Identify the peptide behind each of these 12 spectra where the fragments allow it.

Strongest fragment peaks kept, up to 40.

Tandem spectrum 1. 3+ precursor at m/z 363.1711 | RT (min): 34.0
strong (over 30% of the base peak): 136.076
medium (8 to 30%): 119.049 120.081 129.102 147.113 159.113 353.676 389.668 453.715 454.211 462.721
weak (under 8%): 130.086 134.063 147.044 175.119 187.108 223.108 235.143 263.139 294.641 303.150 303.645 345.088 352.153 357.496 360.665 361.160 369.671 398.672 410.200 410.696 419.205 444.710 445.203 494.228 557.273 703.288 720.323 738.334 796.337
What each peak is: 147.113: y1 +K, 738.334: y6, 369.671: y6^2+, 419.205: y7^2+ +V, 462.721: y8^2+ +S, 129.102: y1-18, 130.086: y1-17, 720.323: y6-18, 360.665: y6-18^2+, 361.160: y6-17^2+, 410.200: y7-18^2+, 410.696: y7-17^2+, 453.715: y8-18^2+, 454.211: y8-17^2+, 223.108: a2, 357.496: p-17^3+, 159.113: int. SV-28, 187.108: int. SV, 136.076: Imm-Y
First choice: YSVDIPLDK, carrying a calcium ion in place of two protons (+37.947 Da) at an undetermined site
Confidence: 90%
Protein match: Large ribosomal subunit protein eL27 (RPL27, P61353); Location: 85-93

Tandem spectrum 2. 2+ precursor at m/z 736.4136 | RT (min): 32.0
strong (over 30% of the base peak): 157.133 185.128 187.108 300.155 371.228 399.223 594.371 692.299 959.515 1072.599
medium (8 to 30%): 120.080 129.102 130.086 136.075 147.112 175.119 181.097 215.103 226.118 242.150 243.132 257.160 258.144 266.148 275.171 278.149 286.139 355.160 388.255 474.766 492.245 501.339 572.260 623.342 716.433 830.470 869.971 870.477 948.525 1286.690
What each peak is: 147.112: y1 +K, 830.470: y7, 959.515: y8 +E, 1072.599: y9 +L, 1286.690: y11 +DV, 185.128: b2 +AL, 300.155: b3 +D, 399.223: b4 +V, 129.102: y1-18, 130.086: y1-17, 623.342: b6-18, 157.133: a2, 371.228: a4
First choice: ALDVLEPLLC[+57.0215]SLK as its M+1 isotope
Confidence: 99%
Intensity explained: 46%; Protein match: SH3 domain and tetratricopeptide repeat-containing protein 2 (SH3TC2, Q8TF17); Location: 815-827; Order not fixed by the main ion series: A1-L2, P7-L12

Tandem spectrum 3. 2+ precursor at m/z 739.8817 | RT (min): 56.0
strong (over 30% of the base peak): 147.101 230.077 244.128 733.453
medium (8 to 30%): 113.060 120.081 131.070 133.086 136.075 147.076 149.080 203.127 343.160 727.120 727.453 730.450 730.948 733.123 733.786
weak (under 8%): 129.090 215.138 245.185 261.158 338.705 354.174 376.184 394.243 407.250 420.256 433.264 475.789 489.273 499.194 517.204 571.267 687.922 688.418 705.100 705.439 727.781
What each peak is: 147.076: y1 +Q, 244.128: y2 +P, 230.077: b2 +DN, 343.160: b3 +I, 571.267: b5 +ID, 354.174: y3-18, 376.184: int. DLF, 489.273: int. IDLF, 120.081: Imm-F, 136.075: Imm-Y
First choice: DNIIDLFLYQPQ
Confidence: 65%

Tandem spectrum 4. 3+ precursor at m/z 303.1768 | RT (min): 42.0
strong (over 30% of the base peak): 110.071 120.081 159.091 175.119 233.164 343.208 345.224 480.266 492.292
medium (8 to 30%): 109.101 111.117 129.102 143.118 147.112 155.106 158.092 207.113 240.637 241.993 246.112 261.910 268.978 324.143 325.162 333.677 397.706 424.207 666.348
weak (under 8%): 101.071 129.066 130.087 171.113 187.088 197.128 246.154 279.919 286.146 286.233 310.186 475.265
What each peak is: no ion series assigned
First choice: no reliable match

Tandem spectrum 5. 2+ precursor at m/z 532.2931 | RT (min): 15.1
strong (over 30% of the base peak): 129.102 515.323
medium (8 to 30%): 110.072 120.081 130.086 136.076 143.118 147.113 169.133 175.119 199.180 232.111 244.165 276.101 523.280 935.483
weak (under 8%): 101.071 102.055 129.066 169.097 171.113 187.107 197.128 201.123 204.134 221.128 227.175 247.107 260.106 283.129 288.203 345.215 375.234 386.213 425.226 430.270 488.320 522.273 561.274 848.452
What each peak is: 147.113: y1 +K, 515.323: y5, 848.452: y8 +GFE, 935.483: y9 +S, 129.102: y1-18, 130.086: y1-17, 523.280: p-18^2+, 102.055: Imm-E, 120.081: Imm-F
First choice: KSGFEPASLK
Confidence: 90%
Intensity explained: 48%; Protein match: Myosin-9 (MYH9, P35579); Location: 38-47; Order not fixed by the main ion series: G3-E5, P6-L9

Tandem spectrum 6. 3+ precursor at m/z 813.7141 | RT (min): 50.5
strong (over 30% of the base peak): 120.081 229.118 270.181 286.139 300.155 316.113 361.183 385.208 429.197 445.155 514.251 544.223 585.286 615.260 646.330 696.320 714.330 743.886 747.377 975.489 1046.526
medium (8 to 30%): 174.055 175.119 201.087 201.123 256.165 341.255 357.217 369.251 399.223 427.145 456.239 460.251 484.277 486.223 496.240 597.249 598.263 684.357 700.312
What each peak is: 175.119: y1 +R, 361.183: y3 +GE, 460.251: y4 +V, 646.330: y5 +W, 747.377: y6 +T, 975.489: y8 +DL, 1046.526: y9 +A, 120.081: Imm-F
First choice: EGFC[+57.0215]SAGVQTEAGVADLTWVGER
Confidence: 90%
Intensity explained: 19%; Protein match: Methylosome protein WDR77 (WDR77, Q9BQA1); Location: 70-92; Order not fixed by the main ion series: E1-V14, D16-L17, G21-E22

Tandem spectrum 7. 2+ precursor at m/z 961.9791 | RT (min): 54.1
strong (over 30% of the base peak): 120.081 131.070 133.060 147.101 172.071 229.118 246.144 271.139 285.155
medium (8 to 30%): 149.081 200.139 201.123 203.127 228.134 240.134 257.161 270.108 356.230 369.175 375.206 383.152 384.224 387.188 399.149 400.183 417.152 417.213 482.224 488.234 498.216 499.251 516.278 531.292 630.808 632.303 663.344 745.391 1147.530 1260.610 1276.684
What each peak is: 133.060: y1 +N, 246.144: y2 +L, 417.213: y4 +GN, 516.278: y5 +V, 663.344: y6 +F, 229.118: b2 +VE, 387.188: b4 +GT, 1147.530: b11, 1260.610: b12 +L, 228.134: y2-18, 400.183: y4-17, 499.251: y5-17, 369.175: b4-18, 498.216: b5-18, 201.123: a2, 271.139: int. VGN, 285.155: int. GNL, 384.224: int. VGNL, 632.303: int. PTTAFN, 120.081: Imm-F
First choice: VEGTEPTTAFNLFVGNLN
Confidence: 90%
Intensity explained: 54%; Protein match: Nucleolin (NCL, P19338); Location: 298-315; Order not fixed by the main ion series: V1-E2, G3-T4, E5-N11, G15-N16

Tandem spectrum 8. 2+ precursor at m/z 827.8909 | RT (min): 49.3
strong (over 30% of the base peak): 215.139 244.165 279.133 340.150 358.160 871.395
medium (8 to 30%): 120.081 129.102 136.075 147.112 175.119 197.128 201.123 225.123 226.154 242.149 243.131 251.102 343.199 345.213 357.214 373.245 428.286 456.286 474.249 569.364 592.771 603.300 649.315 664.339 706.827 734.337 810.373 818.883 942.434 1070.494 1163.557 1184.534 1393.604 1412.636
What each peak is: 147.112: y1 +K, 244.165: y2 +P, 345.213: y3 +T, 603.300: y5 +EE, 734.337: y6 +M, 871.395: y7 +H, 942.434: y8 +A, 1070.494: y9 +Q, 1184.534: y10 +N, 592.771: y10^2+, 649.315: y11^2+ +L, 1412.636: y12 +D, 706.827: y12^2+, 243.131: b2 +EL, 358.160: b3 +D, 129.102: y1-18, 226.154: y2-18, 225.123: b2-18, 340.150: b3-18, 1393.604: b12-18, 215.139: a2, 818.883: p-18^2+
First choice: ELDLNQAHMEETPK
Confidence: 99%
Intensity explained: 67%; Protein match: Maternal embryonic leucine zipper kinase (MELK, Q14680); Location: 507-520; Order not fixed by the main ion series: E1-L2

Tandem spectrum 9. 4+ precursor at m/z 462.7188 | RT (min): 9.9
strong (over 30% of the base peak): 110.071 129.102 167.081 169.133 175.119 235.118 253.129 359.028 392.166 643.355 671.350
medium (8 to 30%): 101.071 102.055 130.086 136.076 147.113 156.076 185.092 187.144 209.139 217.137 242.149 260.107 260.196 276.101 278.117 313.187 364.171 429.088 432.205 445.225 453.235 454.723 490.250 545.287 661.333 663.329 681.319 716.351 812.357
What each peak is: 276.101: y2 +PC[+57.0215], 432.205: y3 +R, 545.287: y4 +L, 364.171: b7-17^2+, 101.071: Imm-Q, 102.055: Imm-E, 110.071: Imm-H
First choice: HGQLGHNSTQNELRPC[+57.0215]
Confidence: 55%

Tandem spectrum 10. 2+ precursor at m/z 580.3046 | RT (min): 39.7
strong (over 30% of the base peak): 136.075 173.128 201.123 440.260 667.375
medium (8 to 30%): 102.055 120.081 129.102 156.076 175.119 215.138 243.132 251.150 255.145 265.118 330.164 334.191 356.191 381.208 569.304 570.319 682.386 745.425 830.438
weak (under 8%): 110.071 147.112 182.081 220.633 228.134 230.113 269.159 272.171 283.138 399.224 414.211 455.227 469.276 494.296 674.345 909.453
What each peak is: 147.112: y1 +K, 667.375: y5, 334.191: y5^2+, 830.438: y6 +Y, 215.138: b2 +LT, 330.164: b3 +D, 129.102: y1-18, 136.075: Imm-Y
First choice: LTDYC[+47.9847]KKLK
Confidence: 75%

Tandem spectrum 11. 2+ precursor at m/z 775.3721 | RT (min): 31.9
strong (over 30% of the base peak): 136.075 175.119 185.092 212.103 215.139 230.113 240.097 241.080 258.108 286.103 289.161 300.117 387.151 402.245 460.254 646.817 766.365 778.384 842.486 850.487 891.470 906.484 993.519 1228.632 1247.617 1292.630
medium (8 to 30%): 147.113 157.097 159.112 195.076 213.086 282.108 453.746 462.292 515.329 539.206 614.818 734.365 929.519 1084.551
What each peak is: 175.119: y1 +R, 289.161: y2 +N, 402.245: y3 +I, 515.329: y4 +I, 906.484: y7 +PM[+15.9949]F, 453.746: y7^2+, 993.519: y8 +S, 1292.630: y11 +PSD, 646.817: y11^2+, 258.108: b2 +QE, 842.486: y7-64, 929.519: y8-64, 1228.632: y11-64, 614.818: y11-64^2+, 240.097: b2-18, 241.080: b2-17, 539.206: b5-18, 230.113: a2, 766.365: p-18^2+, 157.097: int. PS-28, 185.092: int. PS, 282.108: int. PSD-18, 300.117: int. PSD, 387.151: int. PSDS
First choice: QEPSDSPM[+15.9949]FIINR
Confidence: 75%

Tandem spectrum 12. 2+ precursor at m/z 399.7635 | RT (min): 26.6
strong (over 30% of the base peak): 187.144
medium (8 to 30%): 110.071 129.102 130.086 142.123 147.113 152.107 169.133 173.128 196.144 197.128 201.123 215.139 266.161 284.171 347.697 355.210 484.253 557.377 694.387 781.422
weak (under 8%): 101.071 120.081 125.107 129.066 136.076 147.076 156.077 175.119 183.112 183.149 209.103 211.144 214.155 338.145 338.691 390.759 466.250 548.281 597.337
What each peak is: 175.119: y1 +R, 557.377: y5, 129.066: b2 +AG, 101.071: a2, 214.155: a3, 390.759: p-18^2+
First choice: AGLAVVLR
Confidence: 35%
Lower-ranked matches: QIGVILR - 5%
The fragments do not clearly separate these candidates.

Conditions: Sample: Homo sapiens. Experimental condition: strain: HEK293T; material: cell lysate; extract: anti-FLAG immunoprecipitate, 3×FLAG peptide eluate; time: 48 h after transfection. The protease here was trypsin. MS instrument: Q Exactive HF | fragmentation: HCD.